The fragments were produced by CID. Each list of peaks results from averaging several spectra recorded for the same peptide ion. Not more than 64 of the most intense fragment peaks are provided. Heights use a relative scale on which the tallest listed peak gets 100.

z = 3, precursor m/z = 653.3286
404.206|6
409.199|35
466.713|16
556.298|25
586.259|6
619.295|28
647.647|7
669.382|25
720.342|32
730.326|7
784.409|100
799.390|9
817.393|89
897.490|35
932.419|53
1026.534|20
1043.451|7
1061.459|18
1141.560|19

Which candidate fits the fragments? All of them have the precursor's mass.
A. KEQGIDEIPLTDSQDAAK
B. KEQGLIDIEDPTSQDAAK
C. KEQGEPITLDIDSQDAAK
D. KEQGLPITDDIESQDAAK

Chosen: B (KEQGLIDIEDPTSQDAAK).

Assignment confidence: 99%
Ion assignments: 784.409: b7, 817.393: y8, 932.419: y9, 897.490: b8, 409.199: y8^2, 720.342: y7, 619.295: y6, 669.382: b6, 556.298: b5, 1026.534: b9, 1141.560: b10, 1061.459: y10, 466.713: y9^2, 799.390: y8-18, 647.647: parent-17^3, 1043.451: y10-18, 404.206: y4